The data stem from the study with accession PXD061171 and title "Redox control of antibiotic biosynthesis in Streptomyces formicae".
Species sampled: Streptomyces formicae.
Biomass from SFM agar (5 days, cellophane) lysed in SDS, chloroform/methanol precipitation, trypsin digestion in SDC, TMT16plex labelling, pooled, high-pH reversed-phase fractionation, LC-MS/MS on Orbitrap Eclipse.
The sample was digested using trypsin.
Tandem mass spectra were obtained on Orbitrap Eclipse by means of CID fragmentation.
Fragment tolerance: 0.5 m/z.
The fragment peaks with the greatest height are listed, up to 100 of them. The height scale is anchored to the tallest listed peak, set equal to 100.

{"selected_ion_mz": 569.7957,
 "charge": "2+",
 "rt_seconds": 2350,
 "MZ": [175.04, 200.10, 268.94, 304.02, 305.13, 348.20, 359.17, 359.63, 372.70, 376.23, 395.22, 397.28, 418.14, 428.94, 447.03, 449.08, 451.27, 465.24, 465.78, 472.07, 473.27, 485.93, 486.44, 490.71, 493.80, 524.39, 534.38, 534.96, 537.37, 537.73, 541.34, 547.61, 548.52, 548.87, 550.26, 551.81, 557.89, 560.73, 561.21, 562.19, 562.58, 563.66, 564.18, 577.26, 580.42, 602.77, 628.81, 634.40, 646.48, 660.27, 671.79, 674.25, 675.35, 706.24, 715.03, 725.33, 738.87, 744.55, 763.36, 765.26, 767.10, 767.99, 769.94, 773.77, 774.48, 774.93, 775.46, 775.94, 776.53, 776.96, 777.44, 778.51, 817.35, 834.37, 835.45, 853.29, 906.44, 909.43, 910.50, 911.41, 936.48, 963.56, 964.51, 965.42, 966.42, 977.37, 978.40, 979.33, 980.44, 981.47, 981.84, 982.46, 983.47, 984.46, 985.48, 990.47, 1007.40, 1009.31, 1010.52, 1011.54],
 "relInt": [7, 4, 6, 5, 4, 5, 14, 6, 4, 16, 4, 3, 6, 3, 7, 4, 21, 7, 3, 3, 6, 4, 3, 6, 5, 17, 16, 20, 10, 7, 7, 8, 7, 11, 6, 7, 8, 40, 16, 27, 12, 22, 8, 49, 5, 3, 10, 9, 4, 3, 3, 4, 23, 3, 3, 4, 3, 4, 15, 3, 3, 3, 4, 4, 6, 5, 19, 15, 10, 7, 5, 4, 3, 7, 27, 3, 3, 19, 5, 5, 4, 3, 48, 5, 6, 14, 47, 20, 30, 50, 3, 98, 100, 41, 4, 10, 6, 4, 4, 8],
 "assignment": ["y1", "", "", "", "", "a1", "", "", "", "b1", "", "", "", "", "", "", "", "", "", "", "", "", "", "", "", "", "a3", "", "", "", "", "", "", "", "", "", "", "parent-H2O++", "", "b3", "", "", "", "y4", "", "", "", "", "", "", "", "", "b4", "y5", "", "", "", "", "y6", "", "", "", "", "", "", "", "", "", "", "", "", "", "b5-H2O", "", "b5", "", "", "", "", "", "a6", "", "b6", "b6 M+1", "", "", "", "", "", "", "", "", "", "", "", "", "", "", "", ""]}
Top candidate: (+304.21)-AGELC(+57.02)ER (very high, 98%)
Formula: C40[13C]7H80N12[15N]2O16S
Calculated mass: 1137.5773 Da
Mass error: -0.4 ppm
Backbone bonds with an ion: 6 of 6
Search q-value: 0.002
Order taken from the database: none